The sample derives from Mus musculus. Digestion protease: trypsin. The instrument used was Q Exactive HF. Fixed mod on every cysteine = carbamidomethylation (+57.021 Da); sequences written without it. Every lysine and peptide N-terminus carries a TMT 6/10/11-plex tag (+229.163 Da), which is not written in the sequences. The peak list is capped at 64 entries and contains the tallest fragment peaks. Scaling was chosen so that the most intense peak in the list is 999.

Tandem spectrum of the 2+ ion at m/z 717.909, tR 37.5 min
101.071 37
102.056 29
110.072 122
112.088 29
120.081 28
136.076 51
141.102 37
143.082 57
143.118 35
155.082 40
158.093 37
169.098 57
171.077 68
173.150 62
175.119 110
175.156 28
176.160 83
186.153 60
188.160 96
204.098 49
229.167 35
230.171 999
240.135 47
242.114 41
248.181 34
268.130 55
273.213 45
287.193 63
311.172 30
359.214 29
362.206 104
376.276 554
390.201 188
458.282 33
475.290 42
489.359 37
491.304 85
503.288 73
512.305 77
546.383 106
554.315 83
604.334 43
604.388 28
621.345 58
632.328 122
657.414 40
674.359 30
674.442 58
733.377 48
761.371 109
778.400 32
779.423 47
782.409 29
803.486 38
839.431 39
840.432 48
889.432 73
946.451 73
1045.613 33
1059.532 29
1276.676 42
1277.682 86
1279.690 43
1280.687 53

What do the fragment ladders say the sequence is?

Precursor: m/z 717.909; charge: 2+; neutral mass: 1433.803 Da.

Beginning at water plus a proton (19.018), read the y ions from the C-terminus:
y1 376.276: +357.258 = K(+229.16)
y2 489.359: +113.083 = L/I
y3 546.383: +57.024 = G
y4 674.442: +128.059 = Q
y5 803.486: +129.044 = E
y7 1045.613: +242.127 = a gap that fits E + L/I (order open)
What remains between the final y ion and the whole peptide (MH+)? 389.20 = C(+57.02) with the terminal +229.16

b ladder (N-terminus first), start = proton (1.007):
b1 390.201: +389.194 = C(+57.02) with the terminal +229.16
b2 503.288: +113.087 = L/I
b3 632.328: +129.040 = E
b4 761.371: +129.043 = E
b5 889.432: +128.061 = Q
b6 946.451: +57.019 = G
b7 1059.532: +113.081 = L/I
MH+ less water exceeds the last b ion by 357.27, corresponding to K(+229.16)

The peptide in the match is CLEEQGLK, at 1433.795 Da by calculation. The mass differences alone cannot distinguish L from I.

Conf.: 0.99
Assignments: 230.171 -> tag ion, 376.276 -> y1, 390.201 -> b1, 632.328 -> b3, 761.371 -> b4, 546.383 -> y3, 362.206 -> a1, 503.288 -> b2, 889.432 -> b5, 946.451 -> b6, 674.442 -> y4, 733.377 -> a4, 604.334 -> a3, 475.290 -> a2, 657.414 -> y4-NH3, 803.486 -> y5, 101.071 -> immonium Q, 489.359 -> y2, 1045.613 -> y7, 1059.532 -> b7, 102.056 -> immonium E